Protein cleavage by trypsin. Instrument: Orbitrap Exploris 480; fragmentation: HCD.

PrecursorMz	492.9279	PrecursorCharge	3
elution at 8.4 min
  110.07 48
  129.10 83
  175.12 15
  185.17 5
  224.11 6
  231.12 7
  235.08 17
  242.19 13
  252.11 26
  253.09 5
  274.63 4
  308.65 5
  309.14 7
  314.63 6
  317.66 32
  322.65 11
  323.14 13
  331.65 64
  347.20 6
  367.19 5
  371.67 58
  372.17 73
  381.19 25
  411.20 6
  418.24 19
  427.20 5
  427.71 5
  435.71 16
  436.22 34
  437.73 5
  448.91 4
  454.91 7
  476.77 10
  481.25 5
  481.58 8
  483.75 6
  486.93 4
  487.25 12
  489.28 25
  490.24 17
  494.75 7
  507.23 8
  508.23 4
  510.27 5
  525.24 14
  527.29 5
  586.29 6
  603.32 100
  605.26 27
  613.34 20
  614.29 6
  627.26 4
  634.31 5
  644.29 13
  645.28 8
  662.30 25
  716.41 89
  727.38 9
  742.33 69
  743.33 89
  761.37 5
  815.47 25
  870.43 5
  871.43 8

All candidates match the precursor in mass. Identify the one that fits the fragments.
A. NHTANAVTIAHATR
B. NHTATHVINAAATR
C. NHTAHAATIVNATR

(B)

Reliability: 99%
What each peak is: 110.07 -> Imm-H, 175.12 -> y(1)+, 224.11 -> a(2)+, 235.08 -> b(2)-NH3+, 252.11 -> b(2)+, 322.65 -> b(6)-H2O++, 323.14 -> b(6)-NH3++, 331.65 -> b(6)++, 347.20 -> y(3)+, 381.19 -> b(7)++, 418.24 -> y(4)+, 437.73 -> b(8)++, 454.91 -> y(13)+++, 476.77 -> y(9)++, 486.93 -> parent-H2O+++, 487.25 -> parent-NH3+++, 489.28 -> y(5)+, 494.75 -> b(9)++, 507.23 -> b(5)-H2O+, 525.24 -> b(5)+, 527.29 -> y(10)++, 586.29 -> y(6)-NH3+, 603.32 -> y(6)+, 613.34 -> y(12)++, 634.31 -> a(6)+, 644.29 -> b(6)-H2O+, 645.28 -> b(6)-NH3+, 662.30 -> b(6)+, 716.41 -> y(7)+, 761.37 -> b(7)+, 815.47 -> y(8)+